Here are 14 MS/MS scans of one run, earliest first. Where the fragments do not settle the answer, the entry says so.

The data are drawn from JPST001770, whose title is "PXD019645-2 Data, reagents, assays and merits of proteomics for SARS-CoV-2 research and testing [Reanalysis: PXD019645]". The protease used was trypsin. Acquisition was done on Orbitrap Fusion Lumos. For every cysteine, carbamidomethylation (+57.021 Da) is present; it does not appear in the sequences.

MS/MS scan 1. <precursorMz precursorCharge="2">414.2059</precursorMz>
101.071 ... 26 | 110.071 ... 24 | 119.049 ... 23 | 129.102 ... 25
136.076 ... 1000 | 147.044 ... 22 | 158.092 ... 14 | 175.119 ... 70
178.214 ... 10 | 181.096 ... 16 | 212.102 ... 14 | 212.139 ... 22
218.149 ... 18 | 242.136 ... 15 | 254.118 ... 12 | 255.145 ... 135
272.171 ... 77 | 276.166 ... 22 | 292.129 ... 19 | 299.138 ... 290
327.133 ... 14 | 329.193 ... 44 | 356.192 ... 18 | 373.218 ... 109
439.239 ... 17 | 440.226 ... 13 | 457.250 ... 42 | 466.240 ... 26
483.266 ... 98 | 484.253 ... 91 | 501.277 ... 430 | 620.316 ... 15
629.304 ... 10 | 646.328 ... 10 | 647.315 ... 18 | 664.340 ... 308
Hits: unidentified

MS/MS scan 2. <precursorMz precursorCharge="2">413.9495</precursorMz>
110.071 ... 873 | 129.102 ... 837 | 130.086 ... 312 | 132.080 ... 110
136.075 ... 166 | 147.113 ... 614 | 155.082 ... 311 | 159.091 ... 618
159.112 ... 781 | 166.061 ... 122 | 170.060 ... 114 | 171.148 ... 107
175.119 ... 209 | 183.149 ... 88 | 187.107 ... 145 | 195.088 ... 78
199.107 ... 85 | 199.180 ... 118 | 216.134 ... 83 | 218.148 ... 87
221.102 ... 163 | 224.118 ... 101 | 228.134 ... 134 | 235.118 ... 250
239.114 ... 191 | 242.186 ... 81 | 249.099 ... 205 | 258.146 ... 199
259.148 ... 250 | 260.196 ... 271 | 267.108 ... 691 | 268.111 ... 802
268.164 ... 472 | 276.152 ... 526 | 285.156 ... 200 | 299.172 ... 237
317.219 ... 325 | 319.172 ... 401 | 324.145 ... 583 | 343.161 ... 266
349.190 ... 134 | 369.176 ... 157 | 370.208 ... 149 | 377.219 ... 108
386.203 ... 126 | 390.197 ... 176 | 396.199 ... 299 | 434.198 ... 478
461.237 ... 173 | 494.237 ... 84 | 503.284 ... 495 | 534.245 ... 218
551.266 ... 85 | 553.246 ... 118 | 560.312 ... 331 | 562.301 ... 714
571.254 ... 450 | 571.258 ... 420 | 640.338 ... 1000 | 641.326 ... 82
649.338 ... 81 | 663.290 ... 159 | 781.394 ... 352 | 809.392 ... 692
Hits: unassigned

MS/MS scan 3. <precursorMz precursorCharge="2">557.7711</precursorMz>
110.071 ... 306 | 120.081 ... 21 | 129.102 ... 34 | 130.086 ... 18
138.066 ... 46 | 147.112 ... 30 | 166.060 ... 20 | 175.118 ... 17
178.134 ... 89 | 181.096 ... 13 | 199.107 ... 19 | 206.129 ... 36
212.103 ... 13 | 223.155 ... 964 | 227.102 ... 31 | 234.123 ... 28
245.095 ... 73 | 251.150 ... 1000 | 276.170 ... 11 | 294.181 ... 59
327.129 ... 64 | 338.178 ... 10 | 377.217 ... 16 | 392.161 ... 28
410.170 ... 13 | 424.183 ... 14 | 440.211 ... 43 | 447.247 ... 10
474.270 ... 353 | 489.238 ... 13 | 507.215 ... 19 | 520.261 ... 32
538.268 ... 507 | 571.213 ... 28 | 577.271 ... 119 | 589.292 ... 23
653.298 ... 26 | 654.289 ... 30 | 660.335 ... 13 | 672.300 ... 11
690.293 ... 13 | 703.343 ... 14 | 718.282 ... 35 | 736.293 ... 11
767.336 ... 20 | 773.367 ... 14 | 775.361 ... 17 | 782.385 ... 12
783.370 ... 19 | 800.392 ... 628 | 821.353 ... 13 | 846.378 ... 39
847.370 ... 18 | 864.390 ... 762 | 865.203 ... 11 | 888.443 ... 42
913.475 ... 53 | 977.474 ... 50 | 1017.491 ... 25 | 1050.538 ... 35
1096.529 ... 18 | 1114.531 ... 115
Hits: {"HLPNDPM[Oxidation]FK": "99%"}
Bonds covered: 7 of 8 | Order not shown by the fragments: P6-M7
Fragment assignments:
- immonium H, 110.071
- immonium F, 120.081
- y1-H2O, 129.102
- y1-NH3, 130.086
- y1, 147.112
- PN internal, 212.103
- a2, 223.155
- PM[Oxidation] internal, 245.095
- b2, 251.150
- y2-H2O, 276.170
- y2, 294.181
- PND internal, 327.129
- y3-CH4SO, 377.217
- PM[Oxidation]F internal, 392.161
- y3-NH3, 424.183
- LPND internal, 440.211
- y4-CH4SO, 474.270
- y8++, 489.238
- y4-H2O, 520.261
- y4, 538.268
- PNDPM[Oxidation] internal, 571.213
- b5, 577.271
- y5, 653.298
- y6-CH4SO, 703.343
- PNDPM[Oxidation]F internal, 718.282
- y6, 767.336
- y7-CH4SO, 800.392
- b7, 821.353
- y7-H2O, 846.378
- y7-NH3, 847.370
- y7, 864.390
- y8-CH4SO, 913.475
- y8, 977.474
- precursor, 1114.531

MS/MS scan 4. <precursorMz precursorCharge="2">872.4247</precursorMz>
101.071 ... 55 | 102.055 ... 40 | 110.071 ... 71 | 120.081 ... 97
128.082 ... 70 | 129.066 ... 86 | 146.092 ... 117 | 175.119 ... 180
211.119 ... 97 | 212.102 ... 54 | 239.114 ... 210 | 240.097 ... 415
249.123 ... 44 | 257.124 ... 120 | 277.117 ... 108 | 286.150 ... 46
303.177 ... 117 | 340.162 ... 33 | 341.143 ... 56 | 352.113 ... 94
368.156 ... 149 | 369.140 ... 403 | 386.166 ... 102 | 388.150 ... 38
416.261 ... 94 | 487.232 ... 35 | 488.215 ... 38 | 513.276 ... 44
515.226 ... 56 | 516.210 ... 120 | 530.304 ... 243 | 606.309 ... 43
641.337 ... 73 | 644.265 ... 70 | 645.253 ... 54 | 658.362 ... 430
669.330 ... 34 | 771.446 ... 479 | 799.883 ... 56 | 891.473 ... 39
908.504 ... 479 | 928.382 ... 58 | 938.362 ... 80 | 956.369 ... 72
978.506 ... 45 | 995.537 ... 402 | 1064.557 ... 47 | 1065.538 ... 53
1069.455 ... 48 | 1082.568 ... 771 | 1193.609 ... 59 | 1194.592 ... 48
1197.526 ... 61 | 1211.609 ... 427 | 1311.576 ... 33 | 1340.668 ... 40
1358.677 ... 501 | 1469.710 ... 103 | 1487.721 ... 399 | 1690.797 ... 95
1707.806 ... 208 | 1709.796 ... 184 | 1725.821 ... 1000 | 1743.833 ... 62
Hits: {"QQEFESSHLQNLQR": "99%"}
Bonds covered: 12 of 13 | Order not shown by the fragments: none
Fragment assignments:
- a1, 101.071
- immonium E, 102.055
- immonium H, 110.071
- immonium F, 120.081
- y1, 175.119
- b2-H2O, 239.114
- b2-NH3, 240.097
- EF-CO internal, 249.123
- b2, 257.124
- EF internal, 277.117
- y2-NH3, 286.150
- y2, 303.177
- b3-H2O, 368.156
- b3-NH3, 369.140
- b3, 386.166
- y3, 416.261
- y4-NH3, 513.276
- b4-H2O, 515.226
- b4-NH3, 516.210
- y4, 530.304
- y10++, 606.309
- y5-NH3, 641.337
- b5-H2O, 644.265
- b5-NH3, 645.253
- y5, 658.362
- y6, 771.446
- y13-NH3++, 799.883
- y7-NH3, 891.473
- y7, 908.504
- b8-NH3, 956.369
- y8-NH3, 978.506
- y8, 995.537
- y9-H2O, 1064.557
- y9-NH3, 1065.538
- b9-NH3, 1069.455
- y9, 1082.568
- y10-H2O, 1193.609
- y10-NH3, 1194.592
- y10, 1211.609
- y11-H2O, 1340.668
- y11, 1358.677
- y12-H2O, 1469.710
- y12, 1487.721
- precursor, 1743.833

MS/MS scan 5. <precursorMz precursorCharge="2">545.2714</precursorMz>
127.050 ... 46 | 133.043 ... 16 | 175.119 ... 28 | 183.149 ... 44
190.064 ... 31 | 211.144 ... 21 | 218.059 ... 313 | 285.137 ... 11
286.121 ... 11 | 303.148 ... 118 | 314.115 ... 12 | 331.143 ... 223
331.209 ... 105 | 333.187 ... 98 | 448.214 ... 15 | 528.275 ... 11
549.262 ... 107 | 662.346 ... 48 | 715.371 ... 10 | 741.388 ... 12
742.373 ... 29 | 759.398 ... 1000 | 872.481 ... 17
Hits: not identified

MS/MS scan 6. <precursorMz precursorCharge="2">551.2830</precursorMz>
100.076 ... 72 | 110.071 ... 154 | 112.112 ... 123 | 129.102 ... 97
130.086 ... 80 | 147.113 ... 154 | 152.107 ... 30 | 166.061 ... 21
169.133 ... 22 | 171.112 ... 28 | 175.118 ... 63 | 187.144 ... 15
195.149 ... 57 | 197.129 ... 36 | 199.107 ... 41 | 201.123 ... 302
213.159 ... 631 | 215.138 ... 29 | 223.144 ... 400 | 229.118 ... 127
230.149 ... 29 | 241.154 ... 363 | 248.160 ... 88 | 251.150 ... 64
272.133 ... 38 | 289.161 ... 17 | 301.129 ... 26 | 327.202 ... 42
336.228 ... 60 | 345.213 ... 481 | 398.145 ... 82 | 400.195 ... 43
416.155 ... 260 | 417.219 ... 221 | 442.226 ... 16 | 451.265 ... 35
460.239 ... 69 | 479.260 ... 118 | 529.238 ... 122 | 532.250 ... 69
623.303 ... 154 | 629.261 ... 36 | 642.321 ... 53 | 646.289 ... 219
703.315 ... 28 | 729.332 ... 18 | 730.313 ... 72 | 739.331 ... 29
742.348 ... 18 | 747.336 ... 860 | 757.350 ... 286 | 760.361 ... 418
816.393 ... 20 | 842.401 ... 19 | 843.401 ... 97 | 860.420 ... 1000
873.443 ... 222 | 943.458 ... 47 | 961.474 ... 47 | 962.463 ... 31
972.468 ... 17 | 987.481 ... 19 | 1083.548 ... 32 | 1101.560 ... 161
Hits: {"DIIHYDPTK": "99%"}
Bonds covered: 7 of 8 | Order not shown by the fragments: D1-I2
Fragment assignments:
- immonium H, 110.071
- y1-H2O, 129.102
- y1-NH3, 130.086
- y1, 147.113
- a2, 201.123
- b2, 229.118
- y2-H2O, 230.149
- y2, 248.160
- y3-H2O, 327.202
- y3, 345.213
- HYD internal, 416.155
- y4-H2O, 442.226
- a4, 451.265
- y4, 460.239
- b4, 479.260
- IHYD internal, 529.238
- y5, 623.303
- b5, 642.321
- y6-H2O, 742.348
- b6, 757.350
- y6, 760.361
- y7, 873.443
- precursor, 1101.560

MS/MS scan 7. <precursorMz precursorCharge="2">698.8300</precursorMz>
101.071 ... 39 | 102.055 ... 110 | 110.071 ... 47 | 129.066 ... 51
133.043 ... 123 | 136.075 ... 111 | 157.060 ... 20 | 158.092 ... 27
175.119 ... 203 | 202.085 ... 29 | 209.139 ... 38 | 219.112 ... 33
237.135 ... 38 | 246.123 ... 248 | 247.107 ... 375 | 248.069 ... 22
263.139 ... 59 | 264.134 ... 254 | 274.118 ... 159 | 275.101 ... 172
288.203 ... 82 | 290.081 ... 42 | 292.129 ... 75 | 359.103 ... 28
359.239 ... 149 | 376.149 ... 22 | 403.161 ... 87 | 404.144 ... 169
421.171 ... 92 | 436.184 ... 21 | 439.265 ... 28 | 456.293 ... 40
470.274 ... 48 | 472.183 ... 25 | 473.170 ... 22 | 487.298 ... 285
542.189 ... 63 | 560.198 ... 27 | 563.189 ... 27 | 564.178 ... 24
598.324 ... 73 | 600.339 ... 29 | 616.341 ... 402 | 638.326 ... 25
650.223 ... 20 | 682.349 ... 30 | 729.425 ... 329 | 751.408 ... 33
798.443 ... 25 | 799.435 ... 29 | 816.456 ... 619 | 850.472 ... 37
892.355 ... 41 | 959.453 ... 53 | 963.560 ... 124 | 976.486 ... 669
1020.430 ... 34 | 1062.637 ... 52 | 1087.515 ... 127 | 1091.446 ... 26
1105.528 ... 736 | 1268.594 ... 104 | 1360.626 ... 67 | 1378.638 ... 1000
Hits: {"QYECSLEQALR": "99%"}
Bonds covered: 10 of 10 | Order not shown by the fragments: none
Fragment assignments:
- a1, 101.071
- immonium E, 102.055
- immonium C(cam), 133.043
- immonium Y, 136.075
- y1-NH3, 158.092
- y1, 175.119
- CS internal, 248.069
- a2, 264.134
- b2-H2O, 274.118
- b2-NH3, 275.101
- y2, 288.203
- EC internal, 290.081
- b2, 292.129
- y3, 359.239
- b3-H2O, 403.161
- b3-NH3, 404.144
- b3, 421.171
- y4-NH3, 470.274
- y4, 487.298
- b4-H2O, 563.189
- b4-NH3, 564.178
- y5-H2O, 598.324
- y5, 616.341
- b5-H2O, 650.223
- y6, 729.425
- y7-H2O, 798.443
- y7-NH3, 799.435
- y7, 816.456
- b7-H2O, 892.355
- y8-NH3, 959.453
- y8, 976.486
- y9-H2O, 1087.515
- b9-H2O, 1091.446
- y9, 1105.528
- y10, 1268.594

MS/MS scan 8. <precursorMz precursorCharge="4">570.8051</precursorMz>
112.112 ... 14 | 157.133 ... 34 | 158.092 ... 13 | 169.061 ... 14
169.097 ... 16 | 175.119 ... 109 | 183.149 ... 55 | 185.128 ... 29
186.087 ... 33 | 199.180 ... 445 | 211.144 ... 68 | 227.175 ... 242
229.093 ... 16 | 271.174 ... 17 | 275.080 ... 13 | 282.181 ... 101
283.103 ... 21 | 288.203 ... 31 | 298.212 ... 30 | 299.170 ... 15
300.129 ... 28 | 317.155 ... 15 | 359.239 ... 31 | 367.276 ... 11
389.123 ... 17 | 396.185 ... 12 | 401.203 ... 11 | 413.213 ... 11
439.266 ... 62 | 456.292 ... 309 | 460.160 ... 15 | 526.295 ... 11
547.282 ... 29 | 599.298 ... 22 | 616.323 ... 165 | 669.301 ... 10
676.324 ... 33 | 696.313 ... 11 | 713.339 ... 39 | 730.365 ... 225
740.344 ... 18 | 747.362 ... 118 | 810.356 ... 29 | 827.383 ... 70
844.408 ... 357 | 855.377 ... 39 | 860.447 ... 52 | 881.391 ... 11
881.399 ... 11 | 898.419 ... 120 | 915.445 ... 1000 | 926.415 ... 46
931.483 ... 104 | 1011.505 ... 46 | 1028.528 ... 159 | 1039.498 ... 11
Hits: no reliable match

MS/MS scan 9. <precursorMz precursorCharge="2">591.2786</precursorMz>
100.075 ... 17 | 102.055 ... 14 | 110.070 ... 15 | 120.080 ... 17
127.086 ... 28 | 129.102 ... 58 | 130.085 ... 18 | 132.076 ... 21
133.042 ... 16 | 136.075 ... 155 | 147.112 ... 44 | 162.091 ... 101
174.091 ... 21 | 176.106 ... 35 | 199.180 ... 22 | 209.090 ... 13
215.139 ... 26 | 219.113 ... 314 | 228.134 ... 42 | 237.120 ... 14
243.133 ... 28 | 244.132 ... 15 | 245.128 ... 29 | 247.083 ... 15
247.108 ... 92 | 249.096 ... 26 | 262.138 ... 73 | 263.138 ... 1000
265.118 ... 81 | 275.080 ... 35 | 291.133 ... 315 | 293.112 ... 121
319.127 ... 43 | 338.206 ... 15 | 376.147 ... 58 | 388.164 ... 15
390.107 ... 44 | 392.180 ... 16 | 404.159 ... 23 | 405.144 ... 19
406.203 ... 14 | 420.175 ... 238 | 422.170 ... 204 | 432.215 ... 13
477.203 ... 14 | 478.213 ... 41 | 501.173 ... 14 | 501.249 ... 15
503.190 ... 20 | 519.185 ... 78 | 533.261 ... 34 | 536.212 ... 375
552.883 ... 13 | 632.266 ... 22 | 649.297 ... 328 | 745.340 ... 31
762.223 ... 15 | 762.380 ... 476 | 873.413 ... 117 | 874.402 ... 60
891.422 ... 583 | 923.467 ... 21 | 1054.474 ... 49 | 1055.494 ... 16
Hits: unassigned

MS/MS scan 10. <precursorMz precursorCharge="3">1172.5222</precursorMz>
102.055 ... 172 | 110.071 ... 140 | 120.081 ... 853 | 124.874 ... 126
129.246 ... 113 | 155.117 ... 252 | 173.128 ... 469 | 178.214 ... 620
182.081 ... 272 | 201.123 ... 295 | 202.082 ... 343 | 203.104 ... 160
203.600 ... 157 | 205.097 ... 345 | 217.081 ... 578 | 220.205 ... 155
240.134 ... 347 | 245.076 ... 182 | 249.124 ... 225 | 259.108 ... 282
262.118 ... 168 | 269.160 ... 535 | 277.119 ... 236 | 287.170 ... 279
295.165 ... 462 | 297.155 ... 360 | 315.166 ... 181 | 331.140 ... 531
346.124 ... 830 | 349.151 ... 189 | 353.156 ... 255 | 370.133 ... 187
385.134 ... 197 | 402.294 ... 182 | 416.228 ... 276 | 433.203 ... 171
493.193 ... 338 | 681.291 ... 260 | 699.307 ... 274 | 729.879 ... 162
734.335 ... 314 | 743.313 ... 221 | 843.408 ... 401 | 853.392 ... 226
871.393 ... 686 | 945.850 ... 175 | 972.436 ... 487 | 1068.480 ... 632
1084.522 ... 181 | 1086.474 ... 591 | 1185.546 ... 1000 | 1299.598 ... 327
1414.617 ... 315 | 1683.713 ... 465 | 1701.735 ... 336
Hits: no reliable match

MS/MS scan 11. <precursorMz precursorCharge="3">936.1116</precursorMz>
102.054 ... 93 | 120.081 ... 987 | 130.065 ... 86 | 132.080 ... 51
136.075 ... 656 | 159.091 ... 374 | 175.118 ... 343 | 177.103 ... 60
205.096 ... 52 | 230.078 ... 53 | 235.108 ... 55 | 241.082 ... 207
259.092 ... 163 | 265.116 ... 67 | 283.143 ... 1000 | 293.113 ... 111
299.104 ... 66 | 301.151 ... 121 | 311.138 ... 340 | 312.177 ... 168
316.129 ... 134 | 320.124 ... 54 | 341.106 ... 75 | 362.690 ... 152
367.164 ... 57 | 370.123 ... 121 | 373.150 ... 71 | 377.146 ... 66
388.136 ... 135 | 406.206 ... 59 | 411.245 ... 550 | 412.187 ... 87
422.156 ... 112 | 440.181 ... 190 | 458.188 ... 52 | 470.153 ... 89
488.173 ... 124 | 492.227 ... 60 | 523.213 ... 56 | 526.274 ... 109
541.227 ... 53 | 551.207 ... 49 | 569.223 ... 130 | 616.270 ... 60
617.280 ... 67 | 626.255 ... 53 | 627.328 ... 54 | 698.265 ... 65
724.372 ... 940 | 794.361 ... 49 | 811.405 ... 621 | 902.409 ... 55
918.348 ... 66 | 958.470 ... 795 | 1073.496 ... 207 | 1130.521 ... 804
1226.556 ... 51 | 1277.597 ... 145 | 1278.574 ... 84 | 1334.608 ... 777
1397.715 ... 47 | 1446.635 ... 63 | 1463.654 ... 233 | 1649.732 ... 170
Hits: unidentified

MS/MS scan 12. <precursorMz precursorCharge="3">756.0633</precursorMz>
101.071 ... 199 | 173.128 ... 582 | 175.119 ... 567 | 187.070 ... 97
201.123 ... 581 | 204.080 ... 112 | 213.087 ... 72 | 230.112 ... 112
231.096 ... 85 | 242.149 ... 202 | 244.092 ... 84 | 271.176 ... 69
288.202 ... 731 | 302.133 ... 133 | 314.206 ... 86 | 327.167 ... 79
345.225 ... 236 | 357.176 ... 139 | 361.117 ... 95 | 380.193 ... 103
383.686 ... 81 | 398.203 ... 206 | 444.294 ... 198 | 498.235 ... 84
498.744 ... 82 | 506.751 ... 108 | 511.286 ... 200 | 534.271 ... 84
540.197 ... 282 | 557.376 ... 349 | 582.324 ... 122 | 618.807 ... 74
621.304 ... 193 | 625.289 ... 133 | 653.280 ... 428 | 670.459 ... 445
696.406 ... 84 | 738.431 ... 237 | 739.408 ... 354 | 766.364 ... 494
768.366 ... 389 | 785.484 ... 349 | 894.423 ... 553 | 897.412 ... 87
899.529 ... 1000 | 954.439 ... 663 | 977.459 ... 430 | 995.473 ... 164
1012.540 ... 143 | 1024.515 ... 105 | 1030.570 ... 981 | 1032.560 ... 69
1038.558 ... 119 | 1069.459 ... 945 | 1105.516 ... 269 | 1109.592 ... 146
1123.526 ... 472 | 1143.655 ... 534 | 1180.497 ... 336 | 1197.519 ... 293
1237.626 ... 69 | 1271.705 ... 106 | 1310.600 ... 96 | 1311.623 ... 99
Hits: {"CAGNHIIQTQLMNDLLVGIR": "99%"}
Bonds covered: 15 of 19 | Order not shown by the fragments: C1-H5
Fragment assignments:
- immonium Q, 101.071
- y1, 175.119
- a2, 204.080
- QT internal, 230.112
- IQ internal, 242.149
- y2-NH3, 271.176
- y2, 288.202
- y3, 345.225
- MND internal, 361.117
- b7++, 383.686
- y4, 444.294
- b9++, 498.235
- b5, 540.197
- y5, 557.376
- b11++, 618.807
- a6, 625.289
- b6, 653.280
- y6, 670.459
- b7, 766.364
- y7, 785.484
- b8, 894.423
- y8, 899.529
- b9-H2O, 977.459
- b9, 995.473
- y9, 1030.570
- b10-H2O, 1105.516
- b10, 1123.526
- y10, 1143.655
- y11, 1271.705

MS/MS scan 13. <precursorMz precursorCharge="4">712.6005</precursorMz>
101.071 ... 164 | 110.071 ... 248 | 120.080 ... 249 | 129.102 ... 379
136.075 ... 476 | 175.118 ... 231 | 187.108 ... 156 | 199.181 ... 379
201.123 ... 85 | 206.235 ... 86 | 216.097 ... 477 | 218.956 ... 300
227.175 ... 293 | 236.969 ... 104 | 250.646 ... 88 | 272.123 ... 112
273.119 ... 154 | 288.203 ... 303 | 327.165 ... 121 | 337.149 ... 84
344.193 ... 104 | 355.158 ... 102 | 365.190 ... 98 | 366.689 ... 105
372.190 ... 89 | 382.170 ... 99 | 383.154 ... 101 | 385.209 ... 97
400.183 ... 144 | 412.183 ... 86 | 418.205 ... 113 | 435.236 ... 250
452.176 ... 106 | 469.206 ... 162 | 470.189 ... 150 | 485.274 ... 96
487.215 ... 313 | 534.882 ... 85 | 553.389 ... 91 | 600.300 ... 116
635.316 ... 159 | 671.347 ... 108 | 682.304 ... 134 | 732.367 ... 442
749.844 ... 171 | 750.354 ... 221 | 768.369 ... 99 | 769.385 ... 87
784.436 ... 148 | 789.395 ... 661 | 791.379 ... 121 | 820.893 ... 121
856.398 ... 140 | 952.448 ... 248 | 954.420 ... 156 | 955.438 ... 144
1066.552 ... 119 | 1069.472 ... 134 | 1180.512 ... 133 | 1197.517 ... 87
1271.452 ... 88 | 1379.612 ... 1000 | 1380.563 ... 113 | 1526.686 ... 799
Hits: unassigned

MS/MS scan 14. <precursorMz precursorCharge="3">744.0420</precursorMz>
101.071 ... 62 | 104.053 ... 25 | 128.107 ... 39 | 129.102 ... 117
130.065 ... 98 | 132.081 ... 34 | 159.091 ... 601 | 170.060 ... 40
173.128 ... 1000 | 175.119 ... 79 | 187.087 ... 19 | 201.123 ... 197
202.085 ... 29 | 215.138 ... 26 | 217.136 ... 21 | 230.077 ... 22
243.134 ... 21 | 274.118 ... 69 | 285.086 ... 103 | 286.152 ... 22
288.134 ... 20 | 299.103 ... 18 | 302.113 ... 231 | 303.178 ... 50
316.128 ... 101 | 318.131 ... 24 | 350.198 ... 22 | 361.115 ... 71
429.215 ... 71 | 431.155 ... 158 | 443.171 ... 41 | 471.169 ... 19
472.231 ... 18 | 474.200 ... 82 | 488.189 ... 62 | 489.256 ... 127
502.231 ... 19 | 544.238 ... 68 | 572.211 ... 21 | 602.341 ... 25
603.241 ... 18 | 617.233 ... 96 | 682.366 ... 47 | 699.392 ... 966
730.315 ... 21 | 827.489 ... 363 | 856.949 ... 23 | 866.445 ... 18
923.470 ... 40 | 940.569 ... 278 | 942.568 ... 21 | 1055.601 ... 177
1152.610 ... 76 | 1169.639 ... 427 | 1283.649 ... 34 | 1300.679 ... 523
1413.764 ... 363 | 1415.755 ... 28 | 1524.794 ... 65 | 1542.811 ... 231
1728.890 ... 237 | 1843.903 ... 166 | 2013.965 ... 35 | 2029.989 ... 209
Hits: no peptide assigned